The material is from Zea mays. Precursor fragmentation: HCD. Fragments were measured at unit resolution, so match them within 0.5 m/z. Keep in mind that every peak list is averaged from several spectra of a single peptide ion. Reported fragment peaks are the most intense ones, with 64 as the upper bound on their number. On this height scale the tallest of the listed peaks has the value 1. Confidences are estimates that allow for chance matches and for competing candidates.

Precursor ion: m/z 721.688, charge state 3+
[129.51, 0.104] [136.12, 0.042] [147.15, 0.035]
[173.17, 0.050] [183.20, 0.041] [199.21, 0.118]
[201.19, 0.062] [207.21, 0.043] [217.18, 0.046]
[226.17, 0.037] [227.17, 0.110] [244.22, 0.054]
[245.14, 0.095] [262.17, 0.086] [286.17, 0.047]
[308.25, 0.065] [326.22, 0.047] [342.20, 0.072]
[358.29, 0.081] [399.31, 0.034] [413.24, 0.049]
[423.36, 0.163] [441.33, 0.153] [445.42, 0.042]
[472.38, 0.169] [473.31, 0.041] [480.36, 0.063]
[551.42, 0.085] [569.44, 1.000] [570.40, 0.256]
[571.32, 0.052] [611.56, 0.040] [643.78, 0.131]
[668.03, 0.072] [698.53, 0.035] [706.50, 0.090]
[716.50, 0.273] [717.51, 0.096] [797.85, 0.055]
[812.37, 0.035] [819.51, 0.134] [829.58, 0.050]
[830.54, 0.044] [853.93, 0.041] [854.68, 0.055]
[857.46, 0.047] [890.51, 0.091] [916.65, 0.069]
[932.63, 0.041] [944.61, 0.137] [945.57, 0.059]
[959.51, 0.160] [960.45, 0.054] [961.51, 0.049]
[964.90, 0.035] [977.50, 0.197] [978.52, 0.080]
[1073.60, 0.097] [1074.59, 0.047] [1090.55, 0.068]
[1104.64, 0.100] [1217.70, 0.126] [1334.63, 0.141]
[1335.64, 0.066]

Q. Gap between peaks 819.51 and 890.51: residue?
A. A difference of 71.00 is observed; it matches alanine (A), residue mass 71.04.

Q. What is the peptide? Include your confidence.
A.
  FSDKPEDASLEDLFPPIDK (0.99)

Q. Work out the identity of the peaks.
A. 147.15 y1 | 207.21 a2 | 217.18 b2-H2O | 244.22 y2-H2O | 245.14 y2-NH3 | 262.17 y2 | 358.29 y3-NH3 | 472.38 y4 | 473.31 y4 M+1 | 480.36 b9-H2O++ | 551.42 y5-H2O | 569.44 y5 | 570.40 y5 M+1 | 643.78 y17+++ | 668.03 b12++ | 698.53 y6-H2O | 716.50 y6 | 717.51 y6 M+1 | 819.51 b7 | 829.58 y7 | 890.51 b8 | 944.61 y8 | 945.57 y8 M+1 | 959.51 b9-H2O | 977.50 b9 | 978.52 b9 M+1 | 1073.60 y9 | 1074.59 y9 M+1 | 1090.55 b10 | 1334.63 b12 | 1335.64 b12 M+1

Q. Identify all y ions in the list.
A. y1, y2, y4, y5, y6, y7, y8, y9 and y17.

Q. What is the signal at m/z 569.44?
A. m/z 569.44: y5, the last 5 residues (PPIDK), charge 1+.

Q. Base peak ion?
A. m/z 569.44, ion y5, the last 5 residues (PPIDK), charge 1+.

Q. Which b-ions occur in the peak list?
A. b7, b8, b9, b10 and b12.